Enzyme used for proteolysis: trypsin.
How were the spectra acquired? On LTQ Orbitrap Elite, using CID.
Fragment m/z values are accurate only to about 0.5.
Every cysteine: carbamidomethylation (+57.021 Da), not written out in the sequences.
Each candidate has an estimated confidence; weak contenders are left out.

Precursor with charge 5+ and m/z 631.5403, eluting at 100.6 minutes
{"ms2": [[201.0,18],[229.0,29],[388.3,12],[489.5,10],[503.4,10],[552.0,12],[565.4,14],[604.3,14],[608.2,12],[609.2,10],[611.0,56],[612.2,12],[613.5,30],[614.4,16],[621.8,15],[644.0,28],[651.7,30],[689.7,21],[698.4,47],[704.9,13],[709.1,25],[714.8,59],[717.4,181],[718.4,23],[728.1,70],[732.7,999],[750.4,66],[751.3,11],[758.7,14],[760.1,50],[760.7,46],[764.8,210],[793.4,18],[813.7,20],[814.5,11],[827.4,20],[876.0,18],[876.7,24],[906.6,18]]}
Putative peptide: VEATKFTEVGYVGKEVDSIIRDLTDAAVK
Estimated probability: 0.99
Formula: C140H229N35O47
Theoretical neutral mass: 3152.6605 Da
Precursor mass error: +1.5 ppm
Matched intensity: 18%
Backbone bonds with an ion: 6 of 28
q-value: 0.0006
Order not fixed by the main ion series: V1-E2, A3-Y11, G13-V16, S18-D22, L23-K29
Fragment ions: 717.4 = y7 | 651.7 = y12^2 | 709.1 = y13^2 | 611.0 = y17^3 | 644.0 = y18^3 | 229.0 = b2 | 613.5 = b11^2 | 718.4 = y7 isotope